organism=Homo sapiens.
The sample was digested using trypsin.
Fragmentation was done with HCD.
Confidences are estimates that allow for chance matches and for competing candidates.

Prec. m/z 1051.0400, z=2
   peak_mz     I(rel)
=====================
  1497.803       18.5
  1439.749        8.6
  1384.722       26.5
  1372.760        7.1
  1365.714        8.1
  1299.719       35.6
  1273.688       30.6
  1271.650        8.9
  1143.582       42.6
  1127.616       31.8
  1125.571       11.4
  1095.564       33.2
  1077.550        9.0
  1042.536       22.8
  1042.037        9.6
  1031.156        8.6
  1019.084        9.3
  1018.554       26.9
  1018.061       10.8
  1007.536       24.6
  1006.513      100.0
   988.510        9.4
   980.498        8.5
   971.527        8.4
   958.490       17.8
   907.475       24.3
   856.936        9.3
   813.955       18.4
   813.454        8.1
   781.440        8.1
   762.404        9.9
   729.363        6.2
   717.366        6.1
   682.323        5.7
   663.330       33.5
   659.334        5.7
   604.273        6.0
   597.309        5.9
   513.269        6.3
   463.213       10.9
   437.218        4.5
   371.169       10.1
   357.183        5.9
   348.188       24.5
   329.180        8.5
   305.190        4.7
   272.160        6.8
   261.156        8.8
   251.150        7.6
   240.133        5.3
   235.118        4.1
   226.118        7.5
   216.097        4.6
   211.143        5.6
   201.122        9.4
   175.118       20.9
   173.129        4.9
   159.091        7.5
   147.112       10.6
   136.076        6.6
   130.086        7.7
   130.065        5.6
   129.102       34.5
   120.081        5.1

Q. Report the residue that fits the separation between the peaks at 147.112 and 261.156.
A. Difference 114.044, in line with asparagine (N) (residue mass 114.043).

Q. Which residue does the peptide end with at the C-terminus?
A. Lysine, i.e. K.

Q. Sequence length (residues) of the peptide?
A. 18 amino acid residues.

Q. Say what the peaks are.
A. y1+ (147.11) | y2+ (261.16) | y3+ (348.19) | y4+ (463.21) | y6+ (663.33) | y7+ (762.40) | y9+ (1006.51) | y10+ (1143.58) | y11+ (1271.65) | y12+ (1384.72) | y13+ (1497.80) | y16++ (907.48) | b5+ (604.27) | b6+ (717.37) | b8+ (958.49) | b9+ (1095.56) | y1-H2O+ (129.10) | y1-NH3+ (130.09) | y9-H2O+ (988.51) | y10-H2O+ (1125.57) | b3-H2O+ (371.17) | b9-H2O+ (1077.55) | prec-H2O++ (1042.04) | prec-NH3++ (1042.54) | internal-VT-CO (173.13) | internal-VT (201.12) | internal-SQ (216.10) | internal-HP (235.12) | internal-SQL (329.18) | immonium F (120.08) | immonium W (159.09)

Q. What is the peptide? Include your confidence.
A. WTTSQLLQHPFVTVDSNK (high, 99%)

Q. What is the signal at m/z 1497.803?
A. The ion observed at m/z 1497.803 is y13+. It represents the last 13 residues (LLQHPFVTVDSNK), charge 1+.

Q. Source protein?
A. STE20-like serine/threonine-protein kinase (SLK, Q9H2G2), residues 281 to 298.

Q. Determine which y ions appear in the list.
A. y1, y2, y3, y4, y6, y7, y9, y10, y11, y12, y13 and y16.

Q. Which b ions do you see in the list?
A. b5, b6, b8 and b9.